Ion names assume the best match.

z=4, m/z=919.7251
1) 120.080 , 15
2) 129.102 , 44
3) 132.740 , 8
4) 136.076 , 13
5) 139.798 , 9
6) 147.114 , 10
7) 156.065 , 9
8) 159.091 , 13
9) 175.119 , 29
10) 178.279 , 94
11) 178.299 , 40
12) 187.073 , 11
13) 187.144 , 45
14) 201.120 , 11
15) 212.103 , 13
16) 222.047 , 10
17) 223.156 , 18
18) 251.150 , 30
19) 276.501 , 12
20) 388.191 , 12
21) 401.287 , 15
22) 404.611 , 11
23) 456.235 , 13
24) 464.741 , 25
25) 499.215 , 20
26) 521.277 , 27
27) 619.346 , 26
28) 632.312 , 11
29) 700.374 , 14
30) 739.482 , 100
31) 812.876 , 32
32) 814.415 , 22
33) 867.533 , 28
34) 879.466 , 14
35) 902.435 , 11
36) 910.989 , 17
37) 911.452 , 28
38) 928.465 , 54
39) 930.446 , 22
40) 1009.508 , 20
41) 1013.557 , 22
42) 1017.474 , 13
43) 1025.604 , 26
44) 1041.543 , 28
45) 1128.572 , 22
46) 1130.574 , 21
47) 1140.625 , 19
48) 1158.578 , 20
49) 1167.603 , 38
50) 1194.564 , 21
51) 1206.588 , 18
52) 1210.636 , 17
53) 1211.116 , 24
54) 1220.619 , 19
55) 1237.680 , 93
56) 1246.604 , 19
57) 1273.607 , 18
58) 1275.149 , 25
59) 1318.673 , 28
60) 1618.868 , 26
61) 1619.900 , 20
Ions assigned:
* 175.119 = y1 +R
* 401.287 = y3 +LL
* 739.482 = y6 +PLQ
* 867.533 = y7 +Q
* 1025.604 = y9 +SA
* 1140.625 = y10 +D
* 1237.680 = y11 +P
* 619.346 = y11^2
* 1618.868 = y15
* 1210.636 = y23^2
* 700.374 = b6
* 814.415 = b7 +N
* 928.465 = b8 +N
* 464.741 = b8^2
* 1041.543 = b9 +L
* 521.277 = b9^2
* 1128.572 = b10 +S
* 1158.578 = y22-17^2
* 911.452 = b8-17
* 1167.603 = b11-18
* 1211.116 = b24-18^2
* 201.120 = LS internal
* 212.103 = PN internal
* 499.215 = PDSAQ internal
Plausible peptides: {"ALREMVNNLSGASGEEDGKVGPNLPDSAQPLQLLR": "strong, 90%"}
PTMs: none | Elemental formula: C155H259N47O54S | Mass error: +0.7 ppm | Share of listed intensity explained: 48% | Bond coverage: 14 of 34 | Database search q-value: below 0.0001 | Species: Mus musculus | Precursor neutral mass: 3674.871 Da | Stretches of unproven order: A1-V6, G11-A12, S13-V20, G21-L24, S27-A28, P30-Q32

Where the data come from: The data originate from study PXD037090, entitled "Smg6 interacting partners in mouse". Species: Mus musculus. Conditions of this sample: material: chromatoid body from testis; genotype: control (Smg6 floxed, Ngn3-Cre negative); extract: DDX4 immunoprecipitation (chromatoid body isolation). Protease used: trypsin. Measured on LTQ Orbitrap Elite (HCD).